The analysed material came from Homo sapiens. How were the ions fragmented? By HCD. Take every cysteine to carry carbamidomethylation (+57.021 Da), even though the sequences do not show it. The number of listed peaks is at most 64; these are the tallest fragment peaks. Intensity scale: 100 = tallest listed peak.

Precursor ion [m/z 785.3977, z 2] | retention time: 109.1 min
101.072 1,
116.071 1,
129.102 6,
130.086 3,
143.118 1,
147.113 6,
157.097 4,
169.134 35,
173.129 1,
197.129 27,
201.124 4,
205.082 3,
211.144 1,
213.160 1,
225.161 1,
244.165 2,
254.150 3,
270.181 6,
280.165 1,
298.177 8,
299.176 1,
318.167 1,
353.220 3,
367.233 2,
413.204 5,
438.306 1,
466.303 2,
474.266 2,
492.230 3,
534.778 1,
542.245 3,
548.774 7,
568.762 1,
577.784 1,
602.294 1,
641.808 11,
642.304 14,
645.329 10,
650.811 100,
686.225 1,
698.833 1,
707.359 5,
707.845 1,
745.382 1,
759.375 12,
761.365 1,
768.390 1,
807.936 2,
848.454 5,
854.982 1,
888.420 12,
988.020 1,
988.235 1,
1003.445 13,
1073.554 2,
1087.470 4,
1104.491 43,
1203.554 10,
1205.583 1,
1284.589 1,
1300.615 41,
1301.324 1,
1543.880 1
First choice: VGIPVTDENGNRLGE
Confidence: 99%
Precursor mass error: +0.9 ppm
Intensity explained: 86%
Bond coverage: 11 of 14
From protein: Sideroflexin-1 (SFXN1, Q9H9B4)
Protein's organism: Homo sapiens
Assigned peaks:
101.072 1 none,
116.071 1 none,
129.102 6 a2,
130.086 3 none,
143.118 1 none,
147.113 6 none,
157.097 4 b2,
169.134 35 internal-PV-CO,
173.129 1 internal-VT-CO,
197.129 27 internal-PV,
201.124 4 internal-VT,
205.082 3 y2,
211.144 1 internal-IP,
213.160 1 none,
225.161 1 none,
244.165 2 none,
254.150 3 none,
270.181 6 b3,
280.165 1 internal-PVT-H2O,
298.177 8 internal-PVT,
299.176 1 none,
318.167 1 y3,
353.220 3 none,
367.233 2 b4,
413.204 5 internal-PVTD,
438.306 1 a5,
466.303 2 b5,
474.266 2 y4,
492.230 3 none,
534.778 1 none,
542.245 3 internal-PVTDE,
548.774 7 none,
568.762 1 none,
577.784 1 none,
602.294 1 none,
641.808 11 y12-H2O²⁺,
642.304 14 y12-NH3²⁺,
645.329 10 y6,
650.811 100 y12²⁺,
686.225 1 none,
698.833 1 y13-NH3²⁺,
707.359 5 y13²⁺,
707.845 1 none,
745.382 1 none,
759.375 12 y7,
761.365 1 none,
768.390 1 none,
807.936 2 none,
848.454 5 none,
854.982 1 none,
888.420 12 y8,
988.020 1 none,
988.235 1 none,
1003.445 13 y9,
1073.554 2 none,
1087.470 4 y10-NH3,
1104.491 43 y10,
1203.554 10 y11,
1205.583 1 none,
1284.589 1 none,
1300.615 41 y12,
1301.324 1 none,
1543.880 1 none